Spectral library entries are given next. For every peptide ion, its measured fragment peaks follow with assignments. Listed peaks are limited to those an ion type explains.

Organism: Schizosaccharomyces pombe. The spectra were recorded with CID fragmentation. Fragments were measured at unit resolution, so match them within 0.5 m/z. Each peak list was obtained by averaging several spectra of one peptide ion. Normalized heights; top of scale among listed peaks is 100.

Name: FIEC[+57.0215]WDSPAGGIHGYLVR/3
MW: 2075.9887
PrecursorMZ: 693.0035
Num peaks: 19
233.20 10 a2
261.10 9 b2
372.90 5 y6(2+)
458.10 9 y8(2+)
486.40 8 y9(2+)
510.20 17 y14(3+)
522.00 8 y10(2+)
570.50 49 y11(2+)
606.40 16 y16(3+)
614.00 59 y12(2+)
744.50 13 y6
745.50 5 y6 isotope
764.60 77 y14(2+) or b14(2+)
844.70 86 y15(2+)
851.30 8 b6
908.80 100 y16(2+)
965.80 6 y17(2+)
971.60 4 y9
1139.70 4 y11
Conf.: secure

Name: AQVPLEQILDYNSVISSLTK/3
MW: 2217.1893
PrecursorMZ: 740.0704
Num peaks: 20
299.30 18 b3
448.30 70 y4
535.30 54 y5
635.80 21 b11(2+)
648.30 68 y6
693.20 18 b12(2+)
727.40 71 y13(2+) or b13-H2O(2+)
766.30 17 b7
777.20 82 b14-H2O(2+)
785.90 38 b14(2+)
791.20 26 y14(2+)
834.50 37 y8
842.50 66 b15(2+)
886.20 66 b16(2+)
948.40 26 y9
960.50 71 y17(2+)
992.40 21 b9
1010.00 23 y18(2+)
1036.80 100 b19(2+)
1226.60 24 y11
Conf.: secure

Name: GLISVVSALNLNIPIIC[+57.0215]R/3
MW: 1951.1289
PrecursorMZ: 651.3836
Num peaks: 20
335.20 16 y2
448.30 36 y3
452.30 33 b5-H2O
470.20 19 b5
551.30 19 b6-H2O
561.40 17 y4
569.40 32 b6
613.60 52 y10(2+)
639.00 56 b13-H2O(2+)
658.50 41 y5
692.40 40 y12(2+)
727.30 28 b8
741.90 100 y13(2+)
753.40 15 y6-H2O or b15(2+)
791.70 20 y14(2+)
834.90 24 y15(2+)
840.40 40 b9
885.50 18 y7
1181.70 33 b12
1294.70 45 b13
Conf.: secure